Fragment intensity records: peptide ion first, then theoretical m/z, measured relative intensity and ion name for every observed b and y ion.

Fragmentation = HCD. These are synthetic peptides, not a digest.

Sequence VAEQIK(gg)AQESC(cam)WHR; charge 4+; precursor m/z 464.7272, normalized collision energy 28
1073.458 14 <y8>
1002.421 14 <y7>
874.362 48 <y6>
778.873 30 <y11^2>
745.320 41 <y5>
714.844 51 <y10^2>
658.288 100 <y4>
586.278 50 <y13^3>
562.599 13 <y12^3>
541.298 13 <b5>
537.233 91 <y8^2>
519.584 8 <y11^3>
501.714 16 <y7^2>
498.257 34 <y3>
476.898 12 <y10^3>
439.204 12 <y9^3>
437.685 13 <y6^2>
428.214 23 <b4>
373.164 22 <y5^2>
329.648 7 <y4^2>
312.178 26 <y2>
300.155 8 <b3>
175.119 29 <y1>
171.113 51 <b2>

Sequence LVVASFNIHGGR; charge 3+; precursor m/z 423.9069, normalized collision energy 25
958.485 10 <y9>
887.448 22 <y8>
800.416 9 <y7>
653.348 21 <y6>
617.366 1 <b6>
578.815 8 <y11^2>
539.305 10 <y5>
529.281 100 <y10^2>
479.746 66 <y9^2>
444.228 58 <y8^2>
426.221 33 <y4>
400.712 13 <y7^2>
327.178 7 <y6^2>
312.228 4 <b3>
289.162 17 <y3>
232.140 2 <y2>
213.614 1 <y4^2>
213.160 45 <b2>
175.119 4 <y1>

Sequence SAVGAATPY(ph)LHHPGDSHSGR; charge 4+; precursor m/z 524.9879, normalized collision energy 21
920.400 1 <y17^2>
856.370 2 <y15^2>
820.852 8 <y14^2>
770.328 42 <y13^2>
646.958 27 <y18^3>
613.936 100 <y17^3>
594.928 15 <y16^3>
571.249 27 <y15^3>
547.907 19 <b16^3>
547.570 38 <y14^3>
513.888 44 <y13^3>
457.241 2 <b6>
406.686 2 <y8^2>
386.203 6 <b5>
315.166 5 <b4>
272.135 4 <y5^2>
258.145 14 <b3>
159.076 13 <b2>

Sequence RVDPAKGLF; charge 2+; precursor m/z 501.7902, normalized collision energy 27
846.472 2 <y8>
837.494 6 <b8>
724.410 24 <b7>
667.389 60 <b6>
632.377 50 <y6>
539.294 56 <b5>
468.257 3 <b4>
464.287 11 <y4>
419.251 98 <b8^2>
371.204 100 <b3>
362.709 33 <b7^2>
336.192 6 <y3>
334.198 6 <b6^2>
279.170 14 <y2>
256.177 2 <b2>
166.086 25 <y1>

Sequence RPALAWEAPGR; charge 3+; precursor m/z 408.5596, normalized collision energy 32
895.478 2 <b8>
824.441 20 <b7>
786.389 2 <y7>
715.352 12 <y6>
695.399 42 <b6>
529.273 66 <y5>
509.319 100 <b5>
438.282 38 <b4>
412.724 2 <b7^2>
400.230 86 <y4>
348.203 4 <b6^2>
329.193 77 <y3>
325.198 14 <b3>
255.163 1 <b5^2>
254.161 2 <b2>
232.140 11 <y2>
200.619 2 <y4^2>
175.119 21 <y1>
165.100 25 <y3^2>

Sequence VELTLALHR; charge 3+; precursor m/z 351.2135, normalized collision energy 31
823.515 1 <y7>
710.431 59 <y6>
609.383 63 <y5>
496.299 100 <y4>
443.250 2 <b4>
439.261 4 <b8^2>
425.262 46 <y3>
412.261 3 <y7^2>
355.719 10 <y6^2>
342.202 2 <b3>
312.178 27 <y2>
305.195 16 <y5^2>
248.653 7 <y4^2>
229.118 23 <b2>
213.135 4 <y3^2>
175.119 44 <y1>
156.593 4 <y2^2>

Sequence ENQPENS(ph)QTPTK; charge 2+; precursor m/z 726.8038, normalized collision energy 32
1081.456 100 <y9>
855.361 10 <y7>
741.318 8 <y6>
605.261 2 <y10^2>
574.320 6 <y5>
541.232 35 <y9^2>
446.261 15 <y4>
372.151 20 <b3>
345.213 56 <y3>
248.160 5 <y2>
244.093 23 <b2>
147.113 9 <y1>

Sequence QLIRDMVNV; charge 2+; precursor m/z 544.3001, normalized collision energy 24
970.514 21 <b8>
959.534 5 <y8>
856.471 100 <b7>
846.450 36 <y7>
757.403 17 <b6>
733.366 9 <y6>
626.362 4 <b5>
511.335 3 <b4>
485.761 48 <b8^2>
462.238 3 <y4>
428.739 11 <b7^2>
379.205 6 <b6^2>
355.234 4 <b3>
331.198 8 <y3>
242.150 15 <b2>
232.129 91 <y2>
118.086 16 <y1>

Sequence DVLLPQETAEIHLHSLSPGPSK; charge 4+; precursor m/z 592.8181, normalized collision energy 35
1159.622 4 <y11>
1022.563 6 <y10>
964.497 8 <y18^2>
915.971 7 <y17^2>
909.479 14 <y9>
851.942 23 <y16^2>
795.425 3 <b7>
787.420 13 <y15^2>
772.420 11 <y8>
736.896 8 <y14^2>
685.388 7 <y7>
681.029 5 <y19^3>
643.334 75 <y18^3>
636.857 11 <y12^2>
580.315 13 <y11^2>
572.304 15 <y6>
511.785 5 <y10^2>
485.272 43 <y5>
455.243 11 <y9^2>
441.271 7 <b4>
388.219 9 <y4>
331.198 10 <y3>
328.187 62 <b3>
243.140 11 <y5^2>
234.145 5 <y2>
215.103 100 <b2>
147.113 63 <y1>

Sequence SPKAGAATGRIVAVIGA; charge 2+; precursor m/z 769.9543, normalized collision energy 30
1354.817 5 <y15>
1279.748 13 <b14>
1226.722 28 <y14>
1180.680 6 <b13>
1155.684 30 <y13>
1109.643 5 <b12>
1098.663 6 <y12>
1027.626 13 <y11>
1010.574 3 <b11>
956.589 9 <y10>
897.490 2 <b10>
855.541 6 <y9>
726.438 5 <y16^2>
725.430 13 <b16^2>
696.920 38 <b15^2>
684.367 3 <b8>
677.912 15 <y15^2>
640.378 100 <b14^2>
590.844 51 <b13^2>
583.320 5 <b7>
555.325 14 <b12^2>
512.283 10 <b6>
505.791 3 <b11^2>
449.249 2 <b10^2>
441.246 5 <b5>
430.266 2 <y5>
384.224 25 <b4>
359.229 1 <y4>
313.187 17 <b3>
260.160 12 <y3>
185.092 11 <b2>
147.076 3 <y2>

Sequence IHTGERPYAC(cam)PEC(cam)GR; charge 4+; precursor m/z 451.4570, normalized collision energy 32
1025.516 4 <b9>
954.479 1 <b8>
618.266 57 <y5>
593.277 26 <b10^2>
521.214 30 <y4>
513.262 49 <b9^2>
477.743 26 <b8^2>
396.212 4 <b7^2>
392.171 100 <y3>
352.198 9 <b3>
347.685 3 <b6^2>
309.637 31 <y5^2>
251.150 72 <b2>
232.140 18 <y2>
196.589 1 <y3^2>
175.119 11 <y1>

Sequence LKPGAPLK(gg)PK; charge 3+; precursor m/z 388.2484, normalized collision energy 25
824.499 14 <y7>
767.477 6 <y6>
696.440 43 <y5>
677.434 4 <b7>
599.388 31 <y4>
564.350 6 <b6>
525.327 15 <y9^2>
486.303 67 <y3>
467.298 19 <b5>
461.279 91 <y8^2>
460.290 5 <b8^2>
396.261 2 <b4>
384.242 3 <y6^2>
348.724 75 <y5^2>
339.239 2 <b3>
282.679 40 <b6^2>
244.166 100 <y2>
243.655 2 <y3^2>
242.186 24 <b2>
234.152 5 <b5^2>
147.113 7 <y1>

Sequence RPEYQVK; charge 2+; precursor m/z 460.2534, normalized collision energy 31
773.394 36 <b6>
763.398 9 <y6>
674.326 100 <b5>
546.267 41 <b4>
537.303 3 <y4>
383.204 26 <b3>
374.240 3 <y3>
337.666 8 <b5^2>
273.637 3 <b4^2>
254.161 11 <b2>
246.181 20 <y2>
147.113 40 <y1>